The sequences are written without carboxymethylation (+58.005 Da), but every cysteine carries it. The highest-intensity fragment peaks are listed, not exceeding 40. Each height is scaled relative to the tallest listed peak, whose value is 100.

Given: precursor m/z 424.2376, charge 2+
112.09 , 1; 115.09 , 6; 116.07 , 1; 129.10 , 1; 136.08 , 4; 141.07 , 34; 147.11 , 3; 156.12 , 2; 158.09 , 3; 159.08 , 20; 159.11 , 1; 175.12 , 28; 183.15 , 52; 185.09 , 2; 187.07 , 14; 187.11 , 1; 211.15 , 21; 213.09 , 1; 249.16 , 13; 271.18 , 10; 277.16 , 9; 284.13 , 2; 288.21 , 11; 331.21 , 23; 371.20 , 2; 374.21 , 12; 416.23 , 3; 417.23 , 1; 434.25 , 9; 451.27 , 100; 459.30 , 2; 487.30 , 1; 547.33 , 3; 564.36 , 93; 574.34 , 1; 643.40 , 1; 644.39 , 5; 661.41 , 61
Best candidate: ADPLYIR
Assignment confidence: confident, 99%
PTMs: none | Monoisotopic mass: 846.4600 Da | Error: +0.8 ppm | Bond coverage: 5 of 6 | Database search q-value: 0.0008 | Precursor neutral mass: 846.461 Da | Residues whose order the peaks leave open: A1-D2
Matched peaks:
112.09 , 1 = Imm-R-17; 115.09 , 6 = ?; 116.07 , 1 = ?; 129.10 , 1 = ?; 136.08 , 4 = Imm-Y; 141.07 , 34 = ?; 147.11 , 3 = ?; 156.12 , 2 = ?; 158.09 , 3 = y1-17; 159.08 , 20 = a2; 159.11 , 1 = ?; 175.12 , 28 = y1; 183.15 , 52 = internal PL-28; 185.09 , 2 = internal DP-28; 187.07 , 14 = b2; 187.11 , 1 = ?; 211.15 , 21 = internal PL; 213.09 , 1 = internal DP; 249.16 , 13 = internal LY-28; 271.18 , 10 = y2-17; 277.16 , 9 = internal LY; 284.13 , 2 = b3; 288.21 , 11 = y2; 331.21 , 23 = y5^2+; 371.20 , 2 = ?; 374.21 , 12 = internal PLY; 416.23 , 3 = ?; 417.23 , 1 = ?; 434.25 , 9 = y3-17; 451.27 , 100 = y3; 459.30 , 2 = ?; 487.30 , 1 = internal PLYI; 547.33 , 3 = y4-17; 564.36 , 93 = y4; 574.34 , 1 = ?; 643.40 , 1 = ?; 644.39 , 5 = y5-17; 661.41 , 61 = y5

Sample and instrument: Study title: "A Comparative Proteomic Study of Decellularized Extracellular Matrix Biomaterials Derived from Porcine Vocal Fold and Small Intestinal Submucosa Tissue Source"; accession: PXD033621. The sample derives from Sus scrofa. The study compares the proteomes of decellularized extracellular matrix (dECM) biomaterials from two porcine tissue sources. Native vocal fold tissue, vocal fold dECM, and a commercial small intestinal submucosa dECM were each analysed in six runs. Experimental condition: material: small intestinal submucosa; treatment: decellularized (commercial). Digestion protease: trypsin. The spectra were recorded on Orbitrap Fusion.